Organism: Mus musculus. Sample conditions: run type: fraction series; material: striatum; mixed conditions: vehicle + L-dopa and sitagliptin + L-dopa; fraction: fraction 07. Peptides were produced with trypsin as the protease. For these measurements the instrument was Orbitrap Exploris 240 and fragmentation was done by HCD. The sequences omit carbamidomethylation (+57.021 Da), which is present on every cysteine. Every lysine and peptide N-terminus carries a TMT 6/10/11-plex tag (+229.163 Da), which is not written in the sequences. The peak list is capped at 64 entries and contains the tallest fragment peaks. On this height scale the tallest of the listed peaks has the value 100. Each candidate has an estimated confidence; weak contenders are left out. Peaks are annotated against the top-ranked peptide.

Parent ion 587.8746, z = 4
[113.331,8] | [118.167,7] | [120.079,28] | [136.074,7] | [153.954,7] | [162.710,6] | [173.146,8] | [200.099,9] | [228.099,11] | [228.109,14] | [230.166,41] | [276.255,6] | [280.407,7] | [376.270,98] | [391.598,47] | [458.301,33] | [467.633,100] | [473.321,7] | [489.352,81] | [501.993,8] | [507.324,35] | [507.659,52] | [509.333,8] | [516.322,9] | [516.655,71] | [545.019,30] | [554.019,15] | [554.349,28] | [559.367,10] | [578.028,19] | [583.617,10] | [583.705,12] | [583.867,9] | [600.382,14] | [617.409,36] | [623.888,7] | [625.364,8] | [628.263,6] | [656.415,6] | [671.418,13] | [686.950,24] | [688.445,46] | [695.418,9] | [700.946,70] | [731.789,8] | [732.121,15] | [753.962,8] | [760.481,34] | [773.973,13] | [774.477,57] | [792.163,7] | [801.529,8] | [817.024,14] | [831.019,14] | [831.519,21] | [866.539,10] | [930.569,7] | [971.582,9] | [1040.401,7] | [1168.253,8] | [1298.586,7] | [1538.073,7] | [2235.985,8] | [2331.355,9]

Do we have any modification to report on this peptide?
No, nothing to report.

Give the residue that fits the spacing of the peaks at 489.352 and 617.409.
The match is glutamine (Q): gap 128.057, residue mass 128.059.

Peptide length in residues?
Number of residues: 12.

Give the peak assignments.
y_1 +K at 376.270; y_2 +L at 489.352; y_3 +Q at 617.409; y_4 +A at 688.445; y_5 +L at 801.529; b_4+++ at 391.598; b_6++ +VE at 700.946; b_6+++ at 467.633; b_7++ +F at 774.477; b_7+++ at 516.655; b_8++ +L at 831.019; b_8+++ at 554.349; b_9++ +A at 866.539; b_9+++ at 578.028; b_10++ +Q at 930.569; y_3-NH3 at 600.382; y_4-NH3 at 671.418; precursor-NH3++++ at 583.617; int AQ at 200.099; F immonium at 120.079; whole tag at 230.166; precursor-NH3++++ isotope at 583.867; b_8++ isotope at 831.519

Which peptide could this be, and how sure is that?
{"LKKDVEFLAQLK": 0.99}

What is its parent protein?
Phosphatidylinositol 5-phosphate 4-kinase type-2 alpha (Pip4k2a, O70172), residues 259 to 270.